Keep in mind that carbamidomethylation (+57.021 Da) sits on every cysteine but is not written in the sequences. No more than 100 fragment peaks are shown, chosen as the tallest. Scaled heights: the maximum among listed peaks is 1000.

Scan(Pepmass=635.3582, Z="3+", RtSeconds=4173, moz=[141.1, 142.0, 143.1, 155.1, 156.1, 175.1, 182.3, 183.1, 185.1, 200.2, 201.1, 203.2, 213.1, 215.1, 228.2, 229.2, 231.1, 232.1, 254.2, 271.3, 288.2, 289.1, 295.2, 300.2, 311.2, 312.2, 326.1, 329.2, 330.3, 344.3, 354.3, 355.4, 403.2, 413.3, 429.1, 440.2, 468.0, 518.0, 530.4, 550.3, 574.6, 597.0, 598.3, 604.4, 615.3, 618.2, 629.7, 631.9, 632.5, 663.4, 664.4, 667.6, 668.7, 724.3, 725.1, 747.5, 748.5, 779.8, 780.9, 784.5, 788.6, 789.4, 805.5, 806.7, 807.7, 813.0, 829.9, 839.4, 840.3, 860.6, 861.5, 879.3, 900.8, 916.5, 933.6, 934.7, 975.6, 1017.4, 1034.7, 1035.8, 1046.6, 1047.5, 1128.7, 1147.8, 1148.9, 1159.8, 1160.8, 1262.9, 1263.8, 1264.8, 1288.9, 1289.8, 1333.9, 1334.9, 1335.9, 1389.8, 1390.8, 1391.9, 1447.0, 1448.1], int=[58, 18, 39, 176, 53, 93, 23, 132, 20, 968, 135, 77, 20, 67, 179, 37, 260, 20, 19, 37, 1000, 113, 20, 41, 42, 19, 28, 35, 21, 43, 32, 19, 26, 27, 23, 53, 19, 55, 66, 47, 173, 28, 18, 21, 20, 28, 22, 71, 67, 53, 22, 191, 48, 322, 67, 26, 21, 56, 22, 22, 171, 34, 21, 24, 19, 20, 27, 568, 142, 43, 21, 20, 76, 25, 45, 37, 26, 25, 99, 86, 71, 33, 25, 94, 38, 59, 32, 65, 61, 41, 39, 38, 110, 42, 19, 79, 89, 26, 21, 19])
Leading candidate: NITEIADLTQK(+14.02)IFDLR
Certainty: strong, 90%
Modified residues: methylation on K11
Formula: C85H142N22O27
From protein: Troponin I, cardiac muscle (TNNI3, P19429)
Protein's organism: Homo sapiens
Precursor neutral mass: 1903.053 Da
Stretches of unproven order: N1-I2, I12-D14
Peaks accounted for: 175.1 [y1], 200.2 [a2], 228.2 [b2], 271.3 [y2-NH3], 288.2 [y2], 329.2 [b3], 518.0 [y8²⁺], 574.6 [y9²⁺], 631.9 [y10²⁺], 663.4 [y5], 664.4 [y5+i], 667.6 [y11²⁺], 724.3 [y12²⁺], 788.6 [y13²⁺], 805.5 [y6], 839.4 [y14²⁺], 933.6 [y7], 1034.7 [y8], 1147.8 [y9], 1148.9 [y9+i], 1333.9 [y11], 1334.9 [y11+i], 1447.0 [y12], 1448.1 [y12+i]

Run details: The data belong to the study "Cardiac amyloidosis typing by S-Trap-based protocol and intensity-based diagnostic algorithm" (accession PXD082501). Sampled organism(s): Homo sapiens. The sample was digested using trypsin. Acquired on Orbitrap Fusion with HCD. Expect fragment mass errors of up to 0.5 m/z.